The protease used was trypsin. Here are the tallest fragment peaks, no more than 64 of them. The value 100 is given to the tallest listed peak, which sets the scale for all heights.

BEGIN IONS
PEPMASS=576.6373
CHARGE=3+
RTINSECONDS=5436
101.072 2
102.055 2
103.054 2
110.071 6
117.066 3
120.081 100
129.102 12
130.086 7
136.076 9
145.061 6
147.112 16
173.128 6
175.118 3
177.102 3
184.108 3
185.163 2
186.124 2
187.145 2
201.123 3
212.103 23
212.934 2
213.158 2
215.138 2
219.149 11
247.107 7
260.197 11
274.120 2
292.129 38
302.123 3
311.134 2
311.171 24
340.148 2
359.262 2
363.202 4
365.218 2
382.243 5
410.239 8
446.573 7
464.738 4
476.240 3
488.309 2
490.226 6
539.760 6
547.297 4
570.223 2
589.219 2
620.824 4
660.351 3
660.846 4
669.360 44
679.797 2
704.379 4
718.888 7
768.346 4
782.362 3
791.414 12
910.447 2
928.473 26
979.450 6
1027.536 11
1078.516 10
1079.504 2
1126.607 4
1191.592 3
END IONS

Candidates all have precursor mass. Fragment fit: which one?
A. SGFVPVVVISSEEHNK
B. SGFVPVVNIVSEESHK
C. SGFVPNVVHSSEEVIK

C
b and y ions that find a matching peak: 7 for A, 9 for B and 15 for C.

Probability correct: 99%
Peaks accounted for:
immonium F: 120.081
y12^2: 669.360
b3: 292.129
y8: 928.473
VPN internal: 311.171
PN internal: 212.103
y1: 147.112
y1-H2O: 129.102
y7: 791.414
y9: 1027.536
y2: 260.197
VPNV internal: 410.239
y13^2: 718.888
y1-NH3: 130.086
b2: 145.061
immonium H: 110.071
y10: 1126.607
y6: 704.379
y11^2: 620.824
PNVVH internal: 547.297
y8^2: 464.738
y12-NH3^2: 660.846
a2: 117.066
PN-CO internal: 184.108
y12-H2O^2: 660.351
VI-CO internal: 185.163
y4: 488.309
immonium E: 102.055
y3: 359.262
y8-H2O: 910.447
b3-H2O: 274.120
VI internal: 213.158